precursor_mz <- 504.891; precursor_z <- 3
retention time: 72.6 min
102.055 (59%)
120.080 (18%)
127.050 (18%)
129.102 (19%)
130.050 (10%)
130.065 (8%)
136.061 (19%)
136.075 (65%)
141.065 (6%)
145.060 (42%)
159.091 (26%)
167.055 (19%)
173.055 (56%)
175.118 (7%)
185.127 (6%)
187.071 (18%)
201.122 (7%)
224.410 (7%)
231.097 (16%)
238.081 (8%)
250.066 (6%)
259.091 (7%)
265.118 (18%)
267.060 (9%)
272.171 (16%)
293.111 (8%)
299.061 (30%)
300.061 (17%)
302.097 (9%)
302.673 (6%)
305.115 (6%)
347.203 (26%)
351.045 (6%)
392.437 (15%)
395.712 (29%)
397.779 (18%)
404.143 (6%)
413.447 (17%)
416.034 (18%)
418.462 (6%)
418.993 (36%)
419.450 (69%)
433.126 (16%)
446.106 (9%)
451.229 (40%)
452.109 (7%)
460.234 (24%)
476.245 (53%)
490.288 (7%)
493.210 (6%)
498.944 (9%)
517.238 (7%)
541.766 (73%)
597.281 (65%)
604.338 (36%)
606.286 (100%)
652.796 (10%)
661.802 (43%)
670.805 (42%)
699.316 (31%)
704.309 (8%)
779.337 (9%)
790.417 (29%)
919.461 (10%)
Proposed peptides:
- DGEEYEWKETAR - near certain
Modifications: none | Calculated mass: 1511.6529 Da | Matched intensity: 65% | Protein match: Sodium bicarbonate cotransporter 3 (SLC4A7, Q9Y6M7) | Species: Homo sapiens | Precursor neutral mass: 1511.651 Da
Fragment ions: {"imm E": 102.055, "imm Y": 136.075, "a2": 145.060, "imm W": 159.091, "b2": 173.055, "y1": 175.118, "internal GE": 187.071, "internal ET": 231.097, "internal EE": 259.091, "internal EY-CO": 265.118, "internal EY": 293.111, "b3": 302.097, "y5++": 302.673, "y3": 347.203, "y6++": 395.712, "y7-H2O++": 451.229, "y7++": 460.234, "y4": 476.245, "y8++": 541.766, "y9-H2O++": 597.281, "y5": 604.338, "y9++": 606.286, "y10-H2O++": 661.802, "y10++": 670.805, "y11++": 699.316, "y6": 790.417, "y7": 919.461}

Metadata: The sample originates from Homo sapiens. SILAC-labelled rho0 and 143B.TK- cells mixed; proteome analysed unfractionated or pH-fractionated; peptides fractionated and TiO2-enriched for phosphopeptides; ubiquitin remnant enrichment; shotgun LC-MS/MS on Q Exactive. Experimental condition: material: cells; strain: 143B.TK- and its rho0 derivative (mixed); method: SILAC labelling, Q Exactive; silac mix: rho0 cells versus parental 143B.TK- cells; fraction: pH 3. Protease used: trypsin. The technique used to fragment the peptides was HCD.